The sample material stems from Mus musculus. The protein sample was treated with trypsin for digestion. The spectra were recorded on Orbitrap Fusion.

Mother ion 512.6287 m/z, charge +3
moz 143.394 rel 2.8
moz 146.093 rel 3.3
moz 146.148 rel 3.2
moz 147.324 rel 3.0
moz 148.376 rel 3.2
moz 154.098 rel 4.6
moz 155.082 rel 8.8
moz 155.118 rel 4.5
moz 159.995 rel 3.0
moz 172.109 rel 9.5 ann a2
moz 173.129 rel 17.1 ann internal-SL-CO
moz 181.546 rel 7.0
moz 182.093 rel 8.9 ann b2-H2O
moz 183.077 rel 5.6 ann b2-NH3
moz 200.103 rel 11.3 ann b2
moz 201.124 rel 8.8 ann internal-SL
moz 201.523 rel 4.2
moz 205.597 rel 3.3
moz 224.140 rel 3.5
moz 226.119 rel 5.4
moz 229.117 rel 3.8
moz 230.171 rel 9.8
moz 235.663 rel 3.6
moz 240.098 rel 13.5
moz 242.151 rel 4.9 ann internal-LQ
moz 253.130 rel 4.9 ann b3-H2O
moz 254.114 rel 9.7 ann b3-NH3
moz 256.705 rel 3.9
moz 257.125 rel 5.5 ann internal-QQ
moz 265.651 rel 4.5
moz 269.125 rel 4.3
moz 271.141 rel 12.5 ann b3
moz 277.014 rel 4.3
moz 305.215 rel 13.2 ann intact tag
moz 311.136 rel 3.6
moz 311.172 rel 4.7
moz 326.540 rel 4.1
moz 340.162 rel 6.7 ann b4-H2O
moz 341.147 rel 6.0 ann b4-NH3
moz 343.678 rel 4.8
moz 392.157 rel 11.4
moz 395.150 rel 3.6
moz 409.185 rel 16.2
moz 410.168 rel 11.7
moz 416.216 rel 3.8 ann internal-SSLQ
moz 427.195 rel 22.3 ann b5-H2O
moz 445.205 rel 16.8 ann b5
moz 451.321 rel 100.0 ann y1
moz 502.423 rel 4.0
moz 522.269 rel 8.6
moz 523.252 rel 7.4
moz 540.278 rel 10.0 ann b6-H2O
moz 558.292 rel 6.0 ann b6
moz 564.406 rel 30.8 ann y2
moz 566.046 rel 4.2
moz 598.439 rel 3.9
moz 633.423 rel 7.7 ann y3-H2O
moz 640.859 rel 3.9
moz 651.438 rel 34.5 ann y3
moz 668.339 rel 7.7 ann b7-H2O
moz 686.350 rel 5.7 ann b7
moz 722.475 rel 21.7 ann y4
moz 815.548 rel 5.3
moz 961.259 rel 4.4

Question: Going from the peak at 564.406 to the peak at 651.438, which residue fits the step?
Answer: Observed difference: 87.032. Matching residue: serine (S). Residue mass: 87.032.

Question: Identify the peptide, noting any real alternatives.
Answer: QAASSLQQASLK[TMTpro] - 0.99